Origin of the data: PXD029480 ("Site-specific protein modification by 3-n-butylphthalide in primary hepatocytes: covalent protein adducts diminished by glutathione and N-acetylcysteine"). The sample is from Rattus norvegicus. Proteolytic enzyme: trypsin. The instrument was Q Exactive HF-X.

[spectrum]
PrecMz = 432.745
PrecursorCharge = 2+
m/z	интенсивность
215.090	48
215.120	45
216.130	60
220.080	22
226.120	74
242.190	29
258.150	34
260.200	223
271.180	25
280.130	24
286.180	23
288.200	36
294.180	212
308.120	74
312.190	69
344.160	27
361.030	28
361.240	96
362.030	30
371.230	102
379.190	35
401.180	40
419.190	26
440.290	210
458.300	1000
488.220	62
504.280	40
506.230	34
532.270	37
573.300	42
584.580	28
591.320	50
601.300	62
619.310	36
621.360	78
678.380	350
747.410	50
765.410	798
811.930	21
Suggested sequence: VSGYPTLK, 50%; VSGYPTIK, 50%
The I/L forms fit the peaks equally well.
Observed mass: 863.475 Da
Labelled peaks for the first candidate: {"y2": 260.200, "y3": 361.240, "y4": 458.300, "y5": 621.360, "y6": 678.380, "y7": 765.410, "y4-H2O": 440.290, "y7-H2O": 747.410, "b3-H2O": 226.120, "a3": 216.130, "internal PTL-H2O": 294.180, "internal PTL": 312.190, "internal GYPT": 419.190}